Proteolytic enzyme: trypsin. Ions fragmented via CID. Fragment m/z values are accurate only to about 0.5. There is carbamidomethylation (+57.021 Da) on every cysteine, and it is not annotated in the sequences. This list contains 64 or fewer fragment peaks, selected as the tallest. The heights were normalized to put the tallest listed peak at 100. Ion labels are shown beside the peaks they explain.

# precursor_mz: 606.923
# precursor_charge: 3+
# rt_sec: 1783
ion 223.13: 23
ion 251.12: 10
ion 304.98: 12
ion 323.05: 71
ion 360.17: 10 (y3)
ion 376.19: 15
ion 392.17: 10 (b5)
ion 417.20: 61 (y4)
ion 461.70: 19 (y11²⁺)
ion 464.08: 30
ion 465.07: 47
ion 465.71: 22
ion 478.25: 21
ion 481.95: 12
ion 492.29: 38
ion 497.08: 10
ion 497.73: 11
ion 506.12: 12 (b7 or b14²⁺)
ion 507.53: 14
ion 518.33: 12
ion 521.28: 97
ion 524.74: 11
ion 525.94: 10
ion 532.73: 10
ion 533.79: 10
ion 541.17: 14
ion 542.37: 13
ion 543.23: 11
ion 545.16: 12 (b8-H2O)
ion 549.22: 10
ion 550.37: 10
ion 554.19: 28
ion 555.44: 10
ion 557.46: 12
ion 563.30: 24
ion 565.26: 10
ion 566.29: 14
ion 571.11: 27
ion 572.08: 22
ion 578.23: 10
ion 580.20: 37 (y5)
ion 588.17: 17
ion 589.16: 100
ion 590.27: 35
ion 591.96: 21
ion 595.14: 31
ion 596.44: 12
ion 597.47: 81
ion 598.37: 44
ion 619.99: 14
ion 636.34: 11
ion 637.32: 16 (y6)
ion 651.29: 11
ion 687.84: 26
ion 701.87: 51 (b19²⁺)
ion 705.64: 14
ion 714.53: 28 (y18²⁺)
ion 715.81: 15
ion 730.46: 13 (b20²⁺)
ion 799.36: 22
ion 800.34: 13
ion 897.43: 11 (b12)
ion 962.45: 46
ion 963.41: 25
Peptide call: GGGGYGGGGGGYGGGGGGYGGQR (99%)
Mods: none | Molecular formula: C74H103N27O28 | Calculated mass: 1817.7466 Da | Explained intensity: 18% | Bonds covered: 6 of 22 | Order not fixed by the main ion series: G1-Y5, G6-Y12, G21-R23